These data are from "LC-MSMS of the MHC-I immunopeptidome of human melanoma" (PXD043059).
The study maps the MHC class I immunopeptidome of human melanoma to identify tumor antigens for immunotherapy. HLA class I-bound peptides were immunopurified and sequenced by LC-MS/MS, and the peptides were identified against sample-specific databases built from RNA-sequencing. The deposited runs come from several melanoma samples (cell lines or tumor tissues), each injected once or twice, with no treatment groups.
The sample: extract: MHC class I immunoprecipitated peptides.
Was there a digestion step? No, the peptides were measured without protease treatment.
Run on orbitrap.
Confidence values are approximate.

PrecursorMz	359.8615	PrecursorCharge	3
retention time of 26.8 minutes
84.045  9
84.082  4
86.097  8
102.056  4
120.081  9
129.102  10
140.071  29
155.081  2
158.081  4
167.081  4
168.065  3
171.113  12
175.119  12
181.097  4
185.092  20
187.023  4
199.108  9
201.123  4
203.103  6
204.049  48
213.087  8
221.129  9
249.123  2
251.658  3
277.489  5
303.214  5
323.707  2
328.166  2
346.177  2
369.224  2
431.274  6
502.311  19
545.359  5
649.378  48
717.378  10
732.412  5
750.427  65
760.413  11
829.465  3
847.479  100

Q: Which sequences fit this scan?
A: ETPTFAQKR - high, 99%

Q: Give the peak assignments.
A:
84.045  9 [imm. E-H2O]
84.082  4 [imm. K-NH3]
86.097  8 [unknown]
102.056  4 [a1]
120.081  9 [imm. F]
129.102  10 [unknown]
140.071  29 [unknown]
155.081  2 [unknown]
158.081  4 [unknown]
167.081  4 [unknown]
168.065  3 [unknown]
171.113  12 [internal-TP-CO]
175.119  12 [y1]
181.097  4 [internal-TP-H2O]
185.092  20 [unknown]
187.023  4 [unknown]
199.108  9 [internal-TP]
201.123  4 [unknown]
203.103  6 [a2]
204.049  48 [unknown]
213.087  8 [b2-H2O]
221.129  9 [internal-TF-CO]
249.123  2 [internal-TF]
251.658  3 [y4++]
277.489  5 [unknown]
303.214  5 [y2]
323.707  2 [unknown]
328.166  2 [internal-PTF-H2O]
346.177  2 [internal-PTF]
369.224  2 [unknown]
431.274  6 [y3]
502.311  19 [y4]
545.359  5 [unknown]
649.378  48 [y5]
717.378  10 [unknown]
732.412  5 [y6-H2O]
750.427  65 [y6]
760.413  11 [unknown]
829.465  3 [y7-H2O]
847.479  100 [y7]

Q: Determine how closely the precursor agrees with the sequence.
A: Against the calculated m/z of 359.8611, the error is +1.1 ppm.

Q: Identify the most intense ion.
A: m/z 847.479 = y7; the last 7 residues (PTFAQKR), charge 1+.